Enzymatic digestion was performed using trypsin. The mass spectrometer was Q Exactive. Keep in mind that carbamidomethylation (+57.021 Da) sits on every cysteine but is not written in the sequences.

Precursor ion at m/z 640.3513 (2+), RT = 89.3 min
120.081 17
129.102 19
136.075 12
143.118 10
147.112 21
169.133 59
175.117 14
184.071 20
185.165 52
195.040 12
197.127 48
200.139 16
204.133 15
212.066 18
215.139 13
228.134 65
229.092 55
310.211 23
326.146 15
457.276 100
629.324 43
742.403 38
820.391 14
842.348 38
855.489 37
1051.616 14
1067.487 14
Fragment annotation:
- 147.11: y1 +K
- 204.13: y2 +G
- 457.28: y5 +PGV
- 629.32: y7 +GD
- 742.40: y8 +I
- 855.49: y9 +L
- 1051.62: y11 +PV
- 229.09: b2 +NN
- 326.15: b3 +P
- 129.10: y1-H2O
- 212.07: b2-NH3
- 169.13: PV-CO internal
- 197.13: PV internal
- 310.21: PVL internal
Candidate peptides: {"NNPVLIGDPGVGK": "99%"}
Mods: none
Calculated monoisotopic mass: 1278.6932 Da
Cleavages seen: 8 of 12
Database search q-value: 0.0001
Precursor neutral mass: 1278.688 Da
Order not fixed by the main ion series: G7-D8, P9-V11